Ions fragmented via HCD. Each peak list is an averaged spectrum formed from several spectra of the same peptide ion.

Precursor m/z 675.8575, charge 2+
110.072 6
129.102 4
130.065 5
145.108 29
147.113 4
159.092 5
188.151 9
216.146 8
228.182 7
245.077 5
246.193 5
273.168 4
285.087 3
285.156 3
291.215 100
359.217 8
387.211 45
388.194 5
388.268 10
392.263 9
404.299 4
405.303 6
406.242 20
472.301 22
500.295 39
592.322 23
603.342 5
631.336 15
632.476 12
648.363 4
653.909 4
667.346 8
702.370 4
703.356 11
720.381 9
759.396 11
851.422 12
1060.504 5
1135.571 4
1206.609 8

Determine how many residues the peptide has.
9 residues long.

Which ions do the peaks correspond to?
y1 +K(itraq4) (291.215) | y2 +D (406.242) | y3 +W (592.322) | y4 +Q (720.381) | y5 +M (851.422) | y8 +GNL (1135.571) | b1 +(itraq4)-A (216.146) | b2 +G (273.168) | b3 +N (387.211) | b4 +L (500.295) | b5 +M (631.336) | b6 +Q (759.396) | b8 +WD (1060.504) | y4-H2O (702.370) | y4-NH3 (703.356) | a1 (188.151) | a3 (359.217) | a4 (472.301) | a5 (603.342) | prec-NH3++ (667.346) | int GNL (285.156) | immonium W (159.092) | intact tag (145.108)

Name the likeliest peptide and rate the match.
(itraq4)-AGNLMQWDK(itraq4) - 0.99

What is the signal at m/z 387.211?
The peak at m/z 387.211 belongs to b3, i.e. the first 3 residues (AGN), charge 1+.